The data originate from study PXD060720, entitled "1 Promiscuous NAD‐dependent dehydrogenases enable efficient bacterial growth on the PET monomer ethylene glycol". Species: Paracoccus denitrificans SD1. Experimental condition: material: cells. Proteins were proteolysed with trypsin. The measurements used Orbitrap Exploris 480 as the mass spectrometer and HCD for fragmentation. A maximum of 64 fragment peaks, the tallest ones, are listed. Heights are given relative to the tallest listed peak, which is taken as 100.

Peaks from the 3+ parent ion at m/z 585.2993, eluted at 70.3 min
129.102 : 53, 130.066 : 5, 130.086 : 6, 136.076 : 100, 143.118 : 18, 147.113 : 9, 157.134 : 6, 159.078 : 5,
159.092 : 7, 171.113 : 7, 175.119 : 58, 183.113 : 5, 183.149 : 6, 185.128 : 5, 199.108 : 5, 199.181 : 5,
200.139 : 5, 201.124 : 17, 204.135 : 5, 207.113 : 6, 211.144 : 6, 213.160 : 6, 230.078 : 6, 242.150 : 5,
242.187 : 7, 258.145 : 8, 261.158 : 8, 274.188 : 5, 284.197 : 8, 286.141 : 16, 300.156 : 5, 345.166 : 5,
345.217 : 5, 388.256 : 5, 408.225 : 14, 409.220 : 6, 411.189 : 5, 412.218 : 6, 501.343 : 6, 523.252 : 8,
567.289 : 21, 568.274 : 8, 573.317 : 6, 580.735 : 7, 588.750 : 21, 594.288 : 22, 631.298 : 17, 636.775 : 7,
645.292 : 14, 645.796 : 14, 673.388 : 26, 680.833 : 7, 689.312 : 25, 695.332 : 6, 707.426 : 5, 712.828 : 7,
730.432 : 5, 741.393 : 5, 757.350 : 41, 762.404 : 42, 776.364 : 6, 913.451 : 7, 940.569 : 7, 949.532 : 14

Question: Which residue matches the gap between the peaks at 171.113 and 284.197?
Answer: Gap 113.084: leucine or isoleucine (L/I), residue mass 113.084.

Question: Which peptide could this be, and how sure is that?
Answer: IGILNDQSGVYADFGGK
Posterior probability: 0.99

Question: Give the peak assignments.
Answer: 147.113 -> y1, 204.135 -> y2, 261.158 -> y3, 408.225 -> y4, 523.252 -> y5, 594.288 -> y6, 757.350 -> y7, 913.451 -> y9, 171.113 -> b2, 284.197 -> b3, 129.102 -> y1-H2O, 130.086 -> y1-NH3, 143.118 -> a2, 136.076 -> immonium Y

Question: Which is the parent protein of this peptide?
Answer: Amino acid/amide ABC transporter substrate-binding protein, HAAT family (Pden_1717, A1B2S0), residues 29 to 45.

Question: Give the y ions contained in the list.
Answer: y1, y2, y3, y4, y5, y6, y7 and y9.

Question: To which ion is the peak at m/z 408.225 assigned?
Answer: m/z 408.225 is identified as y4, representing the last 4 residues (FGGK), charge 1+.

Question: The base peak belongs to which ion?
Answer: For m/z 136.076, the assignment is immonium Y: the immonium ion of tyrosine.